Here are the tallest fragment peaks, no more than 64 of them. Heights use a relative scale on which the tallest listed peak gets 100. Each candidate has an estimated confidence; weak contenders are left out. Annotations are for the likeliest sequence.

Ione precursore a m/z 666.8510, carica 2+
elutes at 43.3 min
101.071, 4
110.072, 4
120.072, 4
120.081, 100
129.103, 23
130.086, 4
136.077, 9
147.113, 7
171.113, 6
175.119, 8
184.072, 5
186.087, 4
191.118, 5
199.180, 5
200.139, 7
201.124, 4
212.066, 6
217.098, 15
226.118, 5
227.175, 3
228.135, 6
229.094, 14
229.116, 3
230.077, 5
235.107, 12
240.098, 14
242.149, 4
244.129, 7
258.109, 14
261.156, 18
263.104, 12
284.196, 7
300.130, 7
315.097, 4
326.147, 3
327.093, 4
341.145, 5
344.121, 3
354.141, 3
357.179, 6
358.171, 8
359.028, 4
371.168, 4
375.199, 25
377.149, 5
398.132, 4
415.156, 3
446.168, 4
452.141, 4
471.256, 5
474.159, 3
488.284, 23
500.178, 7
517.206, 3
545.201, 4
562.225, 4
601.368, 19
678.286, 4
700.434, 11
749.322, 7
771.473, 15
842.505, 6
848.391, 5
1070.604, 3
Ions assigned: Imm-F (120.081); y1-H2O (129.103); y1-NH3 (130.086); y1 (147.113); int AV (171.113); int NA (186.087); int LL-CO (199.180); int LN-CO (200.139); int LL (227.175); int LN (228.135); int NN (229.094); int DN (230.077); a2 (235.107); int AAV (242.149); y2-NH3 (244.129); y2 (261.156); b2 (263.104); int AVL (284.196); int NNA (300.130); int DNN (344.121); y3-NH3 (358.171); int NNAA (371.168); y3 (375.199); b3 (377.149); int DNNA (415.156); y4-NH3 (471.256); b4-NH3 (474.159); y4 (488.284); b5-NH3 (545.201); b5 (562.225); y5 (601.368); y6 (700.434); y7 (771.473); y8 (842.505); y10 (1070.604)
Peptide: FDNNAAVLLNNK
How sure: near certain
Chemical formula: C58H93N17O19
Precursor mass error: +3.1 ppm
Matched intensity: 70%
Bond coverage: 10 of 11
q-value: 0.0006
Observed mass: 1331.687 Da
Order taken from the database: F1-D2

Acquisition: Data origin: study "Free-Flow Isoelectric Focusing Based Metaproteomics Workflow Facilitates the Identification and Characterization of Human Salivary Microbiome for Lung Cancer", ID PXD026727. Digestion enzyme: trypsin. The instrument was Q Exactive Plus, and the fragmentation method was HCD.